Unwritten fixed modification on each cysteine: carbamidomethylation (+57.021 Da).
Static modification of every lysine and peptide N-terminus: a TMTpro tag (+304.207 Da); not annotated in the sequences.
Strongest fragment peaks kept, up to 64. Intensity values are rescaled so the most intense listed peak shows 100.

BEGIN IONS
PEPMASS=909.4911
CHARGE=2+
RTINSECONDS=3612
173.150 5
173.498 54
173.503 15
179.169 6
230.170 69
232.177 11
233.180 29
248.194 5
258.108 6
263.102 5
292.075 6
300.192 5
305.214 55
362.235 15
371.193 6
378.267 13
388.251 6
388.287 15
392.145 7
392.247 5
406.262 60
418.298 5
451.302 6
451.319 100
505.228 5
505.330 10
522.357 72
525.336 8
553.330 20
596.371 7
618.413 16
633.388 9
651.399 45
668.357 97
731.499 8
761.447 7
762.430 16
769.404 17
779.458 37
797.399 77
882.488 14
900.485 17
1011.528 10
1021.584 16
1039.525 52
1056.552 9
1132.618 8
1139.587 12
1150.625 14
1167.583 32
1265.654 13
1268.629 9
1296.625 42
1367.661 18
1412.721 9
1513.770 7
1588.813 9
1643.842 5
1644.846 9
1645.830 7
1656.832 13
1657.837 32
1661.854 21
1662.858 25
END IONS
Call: TFDELEQEAK (99%)
Modified residues: only the fixed ones | Error: -1.5 ppm | Share of listed intensity explained: 68% | Bond coverage: 8 of 9 | Order not fixed by the main ion series: L5-E6
Matched peaks:
- 258.108: int EQ
- 263.102: int FD
- 305.214: intact tag
- 371.193: int LEQ
- 378.267: a1
- 392.145: int FDE
- 406.262: b1
- 451.319: y1
- 505.228: int FDEL
- 505.330: y2-NH3
- 522.357: y2
- 525.336: a2
- 553.330: b2
- 633.388: y3-H2O
- 651.399: y3
- 668.357: b3
- 761.447: y4-H2O
- 762.430: y4-NH3
- 769.404: a4
- 779.458: y4
- 797.399: b4
- 900.485: precursor-H2O²⁺
- 1011.528: a6
- 1021.584: y6
- 1039.525: b6
- 1132.618: y7-H2O
- 1139.587: a7
- 1150.625: y7
- 1167.583: b7
- 1265.654: y8
- 1268.629: a8
- 1296.625: b8
- 1367.661: b9
- 1412.721: y9

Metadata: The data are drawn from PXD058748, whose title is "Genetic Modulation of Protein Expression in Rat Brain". The sample under study is from Rattus norvegicus. The sample: material: whole brain. Proteins were subjected to digestion with trypsin. The peptide ions were fragmented by HCD; the mass spectrometer was Orbitrap Fusion.